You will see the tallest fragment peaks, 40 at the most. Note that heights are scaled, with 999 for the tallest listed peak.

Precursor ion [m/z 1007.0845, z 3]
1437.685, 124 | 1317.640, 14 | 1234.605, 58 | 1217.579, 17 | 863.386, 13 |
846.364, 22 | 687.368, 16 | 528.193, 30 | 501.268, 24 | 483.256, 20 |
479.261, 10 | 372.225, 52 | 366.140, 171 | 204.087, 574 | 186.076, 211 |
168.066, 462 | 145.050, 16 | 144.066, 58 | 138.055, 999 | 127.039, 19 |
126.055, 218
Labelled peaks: y3 +PQK = 372.225, y4 +E = 501.268, y6 +SV = 687.368, b8 = 863.386, y4-H2O = 483.256, b8-NH3 = 846.364, ox HexNAc fragment = 138.055, ox HexNAc fragment = 144.066, ox HexNAc-2H2O = 168.066, ox HexNAc-H2O = 186.076, ox HexNAc = 204.087, ox HexHexNAc = 366.140, ox Hex2HexNAc = 528.193, Y0 = 1234.605, Y1 = 1437.685
Suggested sequence: FANNTSVEPQK + an N-glycan of composition HexNAc4Hex6 (+1784.634 Da) (site open) - 0.90

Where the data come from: The sample comes from Mus musculus. Sample conditions: material: pancreas. Enzyme: trypsin. Tandem mass spectra were obtained on LTQ Orbitrap Velos.